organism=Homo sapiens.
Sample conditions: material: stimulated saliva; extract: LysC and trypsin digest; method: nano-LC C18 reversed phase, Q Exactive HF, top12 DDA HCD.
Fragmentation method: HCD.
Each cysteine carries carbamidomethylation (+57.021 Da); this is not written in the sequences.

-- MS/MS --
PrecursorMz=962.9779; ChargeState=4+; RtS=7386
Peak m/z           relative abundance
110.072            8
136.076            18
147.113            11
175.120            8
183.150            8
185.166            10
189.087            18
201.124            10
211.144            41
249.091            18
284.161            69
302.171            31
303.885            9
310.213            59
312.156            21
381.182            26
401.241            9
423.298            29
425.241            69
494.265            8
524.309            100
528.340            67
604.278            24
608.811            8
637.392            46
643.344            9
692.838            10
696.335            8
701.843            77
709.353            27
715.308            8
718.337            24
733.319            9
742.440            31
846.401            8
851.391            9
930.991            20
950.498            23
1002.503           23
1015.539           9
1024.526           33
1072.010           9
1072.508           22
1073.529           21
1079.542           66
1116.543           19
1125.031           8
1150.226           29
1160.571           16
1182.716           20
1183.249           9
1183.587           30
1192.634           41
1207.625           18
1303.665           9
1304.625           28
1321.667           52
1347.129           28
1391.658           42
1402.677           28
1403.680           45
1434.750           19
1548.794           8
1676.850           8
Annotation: 425.24 (int DPVL), 284.16 (b3-H2O), 310.21 (int PVL), 1403.68 (y28^2), 1391.66 (y14), 302.17 (b3), 1183.59 (y36^3+i), 1150.23 (y35^3), 1347.13 (y27^2), 1304.63 (y13), 1002.50 (y9), 312.16 (int DPV), 1073.53 (y10), 1116.54 (y34^3), 189.09 (b2), 1160.57 (y11), 147.11 (y1), 1183.25 (y36^3), 401.24 (b4), 1125.03 (y22^2), 696.34 (y14^2), 110.07 (immonium H)
Best hit: TSIVTGGSNIILGSGKDPVLDSCSVSGSSAGSSCHTILK (90%)
Mass error: -2.8 ppm | Explained intensity: 37% | Bond coverage: 13 of 38 | From protein: Keratin, type II cytoskeletal 78 (KRT78, Q8N1N4) | Protein positions: 469-507 | Protein's organism: Homo sapiens | Measured neutral mass: 3847.882 Da | Order not fixed by the main ion series: T1-S2, G6-I11, G13-D17, P18-V25, G27-S28, G31-L38